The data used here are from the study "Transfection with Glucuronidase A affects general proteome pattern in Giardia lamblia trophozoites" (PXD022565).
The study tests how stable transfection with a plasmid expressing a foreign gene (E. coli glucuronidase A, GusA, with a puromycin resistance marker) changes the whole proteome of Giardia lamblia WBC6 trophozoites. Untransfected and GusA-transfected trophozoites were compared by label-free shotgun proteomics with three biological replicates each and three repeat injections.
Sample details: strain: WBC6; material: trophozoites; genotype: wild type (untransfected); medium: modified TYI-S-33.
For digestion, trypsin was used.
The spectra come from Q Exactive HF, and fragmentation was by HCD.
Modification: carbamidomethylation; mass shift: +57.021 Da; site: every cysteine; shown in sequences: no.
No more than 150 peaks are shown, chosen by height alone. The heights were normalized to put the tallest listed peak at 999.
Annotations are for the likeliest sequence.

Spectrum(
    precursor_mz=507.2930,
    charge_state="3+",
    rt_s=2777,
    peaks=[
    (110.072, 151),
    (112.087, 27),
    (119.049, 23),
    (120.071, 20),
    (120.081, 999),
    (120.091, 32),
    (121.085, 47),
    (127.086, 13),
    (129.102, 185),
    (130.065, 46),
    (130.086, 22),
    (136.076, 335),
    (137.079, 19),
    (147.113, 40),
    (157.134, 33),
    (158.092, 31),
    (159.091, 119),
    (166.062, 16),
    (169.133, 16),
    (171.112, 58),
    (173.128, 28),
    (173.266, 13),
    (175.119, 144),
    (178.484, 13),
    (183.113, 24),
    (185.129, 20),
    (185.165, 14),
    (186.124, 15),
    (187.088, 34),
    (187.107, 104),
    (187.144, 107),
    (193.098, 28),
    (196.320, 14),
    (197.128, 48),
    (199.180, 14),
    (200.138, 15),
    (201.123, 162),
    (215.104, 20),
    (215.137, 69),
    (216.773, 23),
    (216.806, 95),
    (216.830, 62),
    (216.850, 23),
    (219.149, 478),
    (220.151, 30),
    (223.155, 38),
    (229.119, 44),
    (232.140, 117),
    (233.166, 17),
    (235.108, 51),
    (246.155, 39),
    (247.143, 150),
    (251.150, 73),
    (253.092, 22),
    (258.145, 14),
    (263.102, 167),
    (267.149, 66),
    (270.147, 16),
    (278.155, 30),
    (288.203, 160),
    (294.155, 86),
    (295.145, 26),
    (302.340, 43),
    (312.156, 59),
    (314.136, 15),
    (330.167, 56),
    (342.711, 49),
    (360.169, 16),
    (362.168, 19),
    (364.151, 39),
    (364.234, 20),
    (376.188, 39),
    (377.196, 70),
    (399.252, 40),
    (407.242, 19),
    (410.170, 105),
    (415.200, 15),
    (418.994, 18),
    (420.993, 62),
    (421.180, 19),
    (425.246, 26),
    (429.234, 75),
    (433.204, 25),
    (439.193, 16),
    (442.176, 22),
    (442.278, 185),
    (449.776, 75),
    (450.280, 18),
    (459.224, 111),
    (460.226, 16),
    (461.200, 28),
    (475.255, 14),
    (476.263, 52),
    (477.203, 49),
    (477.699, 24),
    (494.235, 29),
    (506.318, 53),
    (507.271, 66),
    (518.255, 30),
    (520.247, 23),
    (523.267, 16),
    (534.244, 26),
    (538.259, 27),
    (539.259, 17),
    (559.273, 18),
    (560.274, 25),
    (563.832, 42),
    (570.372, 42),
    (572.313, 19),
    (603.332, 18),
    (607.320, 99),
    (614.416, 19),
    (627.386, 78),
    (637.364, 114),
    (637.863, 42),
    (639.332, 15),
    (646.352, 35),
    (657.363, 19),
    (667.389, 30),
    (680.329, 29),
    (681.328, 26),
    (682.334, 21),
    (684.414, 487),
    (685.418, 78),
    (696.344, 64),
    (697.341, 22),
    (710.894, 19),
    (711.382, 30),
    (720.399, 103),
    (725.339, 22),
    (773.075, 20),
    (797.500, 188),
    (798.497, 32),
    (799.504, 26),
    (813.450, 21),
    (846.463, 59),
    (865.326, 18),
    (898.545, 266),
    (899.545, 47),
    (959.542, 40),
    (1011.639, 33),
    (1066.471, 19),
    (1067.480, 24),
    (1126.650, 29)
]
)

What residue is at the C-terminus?
The residue is arginine (R).

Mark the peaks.
* 112.09 = imm. R-NH3
* 120.08 = imm. F
* 121.09 = imm. F isotope
* 158.09 = y1-NH3
* 171.11 = int. IG
* 175.12 = y1
* 186.12 = int. GK
* 187.14 = int. IT-CO
* 197.13 = int. IT-H2O
* 201.12 = int. DI-CO
* 215.14 = int. IT
* 219.15 = a2
* 220.15 = a2 isotope
* 229.12 = int. DI
* 232.14 = y2
* 235.11 = int. FD-CO
* 247.14 = b2
* 263.10 = int. FD
* 267.15 = int. FF-CO
* 295.15 = int. FF
* 312.16 = int. DIT-H2O
* 330.17 = int. DIT
* 342.71 = y7^2
* 376.19 = int. FDI
* 399.25 = y8^2
* 410.17 = int. FFD
* 425.25 = y4-NH3
* 442.28 = y4
* 449.78 = y9^2
* 450.28 = y9^2 isotope
* 563.83 = y11^2
* 570.37 = y5
* 627.39 = y6
* 637.36 = y12^2
* 637.86 = y12^2 isotope
* 667.39 = y7-NH3
* 684.41 = y7
* 685.42 = y7 isotope
* 710.89 = y13^2
* 797.50 = y8
* 798.50 = y8 isotope
* 799.50 = y8 2nd isotope
* 898.55 = y9
* 899.55 = y9 isotope
* 1011.64 = y10
* 1126.65 = y11

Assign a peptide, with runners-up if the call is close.
VFFDITIGGKPLGR - 99%

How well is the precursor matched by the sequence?
theoretical_mz=507.2926; error=+0.9 ppm.